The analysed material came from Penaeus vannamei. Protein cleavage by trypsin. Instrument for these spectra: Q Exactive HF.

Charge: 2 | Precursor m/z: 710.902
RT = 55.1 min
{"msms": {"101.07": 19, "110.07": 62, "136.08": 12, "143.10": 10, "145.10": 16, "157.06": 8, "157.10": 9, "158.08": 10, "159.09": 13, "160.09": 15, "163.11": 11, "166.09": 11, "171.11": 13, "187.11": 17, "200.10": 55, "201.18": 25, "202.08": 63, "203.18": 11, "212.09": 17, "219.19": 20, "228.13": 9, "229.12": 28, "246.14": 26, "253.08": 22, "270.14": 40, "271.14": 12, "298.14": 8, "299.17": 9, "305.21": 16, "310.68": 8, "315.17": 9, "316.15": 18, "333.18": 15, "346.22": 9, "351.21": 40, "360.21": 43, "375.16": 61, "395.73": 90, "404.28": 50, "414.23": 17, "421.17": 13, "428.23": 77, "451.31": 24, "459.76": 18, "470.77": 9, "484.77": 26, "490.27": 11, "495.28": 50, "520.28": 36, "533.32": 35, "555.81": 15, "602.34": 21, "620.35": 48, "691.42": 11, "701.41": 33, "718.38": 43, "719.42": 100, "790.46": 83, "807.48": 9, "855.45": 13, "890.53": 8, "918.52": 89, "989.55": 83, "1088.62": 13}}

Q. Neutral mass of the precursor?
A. 1419.789 Da, which is the difference m/z − 1.00728 multiplied by 2.

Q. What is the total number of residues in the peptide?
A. Residue count: 11.

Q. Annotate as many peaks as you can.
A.
| m/z | ion |
|---|---|
| 101.07 | imm(Q) |
| 228.13 | y2-18 |
| 229.12 | y2-17 |
| 246.14 | y2 |
| 271.14 | internal AQA |
| 299.17 | internal VAQ |
| 315.17 | y3-18 |
| 316.15 | y3-17 |
| 333.18 | y3 |
| 404.28 | b1 |
| 414.23 | y4-18 |
| 533.32 | b2 |
| 602.34 | b3-18 |
| 620.35 | b3 |
| 691.42 | a4 |
| 701.41 | b4-18 |
| 719.42 | b4 |
| 790.46 | b5 |
| 890.53 | a6 |
| 918.52 | b6 |
| 989.55 | b7 |
| 1088.62 | b8 |

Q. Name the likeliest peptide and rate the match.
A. {"[iTRAQ8plex]-VESVAQAVSNL": "99%"}

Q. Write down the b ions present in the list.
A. b1, b2, b3, b4, b5, b6, b7 and b8.

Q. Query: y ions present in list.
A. y2 and y3.

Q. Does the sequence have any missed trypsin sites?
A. No missed sites.

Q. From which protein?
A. Proteasome subunit alpha type (C7M84_009489, A0A3R7PNG1), residues 109 to 119.